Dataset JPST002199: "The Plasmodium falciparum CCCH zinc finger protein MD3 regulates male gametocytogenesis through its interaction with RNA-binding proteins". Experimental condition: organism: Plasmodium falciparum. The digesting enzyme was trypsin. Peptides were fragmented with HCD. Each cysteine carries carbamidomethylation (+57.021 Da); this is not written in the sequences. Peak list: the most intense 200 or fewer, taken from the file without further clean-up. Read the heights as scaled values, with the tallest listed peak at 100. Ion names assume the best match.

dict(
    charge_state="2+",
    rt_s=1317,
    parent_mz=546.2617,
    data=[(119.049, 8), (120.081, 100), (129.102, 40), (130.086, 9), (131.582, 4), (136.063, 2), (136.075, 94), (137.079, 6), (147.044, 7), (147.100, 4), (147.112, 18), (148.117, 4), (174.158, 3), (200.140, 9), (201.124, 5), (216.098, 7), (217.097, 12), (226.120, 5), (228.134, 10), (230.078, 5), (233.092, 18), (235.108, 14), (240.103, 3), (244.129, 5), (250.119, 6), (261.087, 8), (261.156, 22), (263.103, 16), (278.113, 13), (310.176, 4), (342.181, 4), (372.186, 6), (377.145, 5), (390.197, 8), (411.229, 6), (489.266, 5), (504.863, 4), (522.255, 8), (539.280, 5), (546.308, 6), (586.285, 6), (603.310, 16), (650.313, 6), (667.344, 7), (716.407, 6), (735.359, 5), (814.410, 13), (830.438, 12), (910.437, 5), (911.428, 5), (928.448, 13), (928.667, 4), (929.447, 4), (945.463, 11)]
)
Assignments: 147.112 = y1 +K | 310.176 = y2 +Y | 411.229 = y3 +T | 539.280 = y4 +Q | 667.344 = y5 +Q | 814.410 = y6 +F | 928.448 = y7 +N | 278.113 = b2 +YN | 129.102 = y1-H2O | 130.086 = y1-NH3 | 522.255 = y4-NH3 | 650.313 = y5-NH3 | 910.437 = y7-H2O | 911.428 = y7-NH3 | 261.087 = b2-NH3 | 250.119 = a2 | 120.081 = imm. F | 136.075 = imm. Y | 137.079 = imm. Y isotope | 148.117 = y1 isotope | 929.447 = y7 isotope
Proposed peptide: YNFQQTYK
ID confidence: 0.99
Modifications: none
Elemental formula: C51H70N12O15
Calculated monoisotopic mass: 1090.5084 Da
Mass error: +0.4 ppm
Intensity explained: 59%
Precursor neutral mass: 1090.509 Da
Stretches of unproven order: none